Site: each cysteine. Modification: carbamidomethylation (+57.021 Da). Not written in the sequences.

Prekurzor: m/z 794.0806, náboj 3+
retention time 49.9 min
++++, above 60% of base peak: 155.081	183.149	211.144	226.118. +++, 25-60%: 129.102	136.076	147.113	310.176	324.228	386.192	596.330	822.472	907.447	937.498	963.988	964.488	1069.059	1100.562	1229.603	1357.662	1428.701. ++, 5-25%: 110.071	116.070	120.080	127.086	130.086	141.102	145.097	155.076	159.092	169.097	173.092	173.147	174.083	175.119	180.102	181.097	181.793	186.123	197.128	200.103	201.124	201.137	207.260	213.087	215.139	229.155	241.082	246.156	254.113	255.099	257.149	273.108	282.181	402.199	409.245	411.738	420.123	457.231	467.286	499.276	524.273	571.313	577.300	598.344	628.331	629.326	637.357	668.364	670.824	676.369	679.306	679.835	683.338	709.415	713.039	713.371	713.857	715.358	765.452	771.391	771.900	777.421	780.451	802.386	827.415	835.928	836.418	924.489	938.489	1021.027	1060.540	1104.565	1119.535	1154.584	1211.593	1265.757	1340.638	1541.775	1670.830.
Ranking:
1) ATAPILE(+14.02)EIAQEYDGKIDVYK [fair]
2) ATAPILEE(+14.02)IAQEYDGKIDVYK [speculative]
The peaks do not settle the modification site.
From protein: Thioredoxin (trxA, A0A2G8I7N2)
Measured neutral mass: 2379.220 Da
Fragment annotation (first sequence): 129.10 (y1-H2O), 130.09 (y1-NH3), 136.08 (imm Y), 141.10 (int. AP-CO), 145.10 (a2), 147.11 (y1), 155.08 (b2-H2O), 169.10 (int. AP), 173.09 (b2), 183.15 (int. PI-CO), 186.12 (int. GK), 200.10 (int. AQ), 211.14 (int. PI), 226.12 (b3-H2O), 229.16 (int. LE(+14.02)-CO), 255.10 (int. E(+14.02)E-H2O), 257.15 (int. LE(+14.02)), 273.11 (int. E(+14.02)E), 282.18 (int. API), 310.18 (y2), 324.23 (int. PIL), 386.19 (int. LE(+14.02)E), 409.25 (y3), 411.74 (y7²⁺), 457.23 (int. E(+14.02)EIA), 467.29 (int. PILE(+14.02)), 499.28 (int. ILE(+14.02)E), 524.27 (y4), 596.33 (int. PILE(+14.02)E), 637.36 (y5), 670.82 (y11-NH3²⁺), 709.42 (int. PILE(+14.02)EI), 713.04 (y18³⁺), 713.37 (y18³⁺ 13C), 765.45 (y6), 771.39 (y13²⁺), 771.90 (y13²⁺ 13C), 822.47 (y7), 907.45 (y15²⁺), 937.50 (y8), 963.99 (y16²⁺), 964.49 (y16²⁺ 13C), 1060.54 (y18-NH3²⁺), 1069.06 (y18²⁺), 1100.56 (y9), 1104.57 (y19²⁺), 1211.59 (y10-H2O), 1229.60 (y10), 1340.64 (y11-NH3), 1357.66 (y11), 1428.70 (y12), 1541.78 (y13), 1670.83 (y14)

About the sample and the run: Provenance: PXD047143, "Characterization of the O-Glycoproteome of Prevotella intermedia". The sample material stems from Prevotella intermedia ATCC 25611 = DSM 20706. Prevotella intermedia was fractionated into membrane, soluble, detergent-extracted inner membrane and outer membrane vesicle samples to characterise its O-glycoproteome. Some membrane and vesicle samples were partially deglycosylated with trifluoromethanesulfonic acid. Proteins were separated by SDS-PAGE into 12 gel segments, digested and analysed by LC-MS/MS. Recorded for this sample: strain: ATCC 25611. Cleavage enzyme: trypsin. Run on Orbitrap Fusion Lumos.